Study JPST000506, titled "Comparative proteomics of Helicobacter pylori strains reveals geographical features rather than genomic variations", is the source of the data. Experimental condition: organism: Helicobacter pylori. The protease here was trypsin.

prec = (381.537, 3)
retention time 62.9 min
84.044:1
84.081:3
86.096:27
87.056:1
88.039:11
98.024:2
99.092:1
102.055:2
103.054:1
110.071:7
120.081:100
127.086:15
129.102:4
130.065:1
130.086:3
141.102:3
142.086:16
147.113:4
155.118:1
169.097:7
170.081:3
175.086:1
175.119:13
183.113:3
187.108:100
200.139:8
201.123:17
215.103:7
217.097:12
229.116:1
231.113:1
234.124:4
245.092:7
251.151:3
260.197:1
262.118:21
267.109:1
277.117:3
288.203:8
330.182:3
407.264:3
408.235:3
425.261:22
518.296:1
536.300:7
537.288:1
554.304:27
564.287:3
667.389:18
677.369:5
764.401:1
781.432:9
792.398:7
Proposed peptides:
* DVFNIEHLR (confidence 0.99)
Modified residues: none
Chemical formula: C51H79N15O15
Calculated mass: 1141.5880 Da
Matched intensity: 72%
Backbone bonds with an ion: 7 of 8
Organism: Helicobacter pylori
Neutral mass: 1141.589 Da
Marked peaks:
* 175.119 = y(1)
* 288.203 = y(2)
* 425.261 = y(3)
* 554.304 = y(4)
* 667.389 = y(5)
* 781.432 = y(6)
* 215.103 = b(2)
* 408.235 = y(3)-NH3
* 764.401 = y(6)-NH3
* 88.039 = a(1)
* 187.108 = a(2)
* 234.124 = FN-CO internal
* 251.151 = HL internal
* 262.118 = FN internal
* 267.109 = EH internal
* 84.044 = immonium E-H2O
* 86.096 = immonium L/I
* 87.056 = immonium N
* 102.055 = immonium E
* 110.071 = immonium H
* 120.081 = immonium F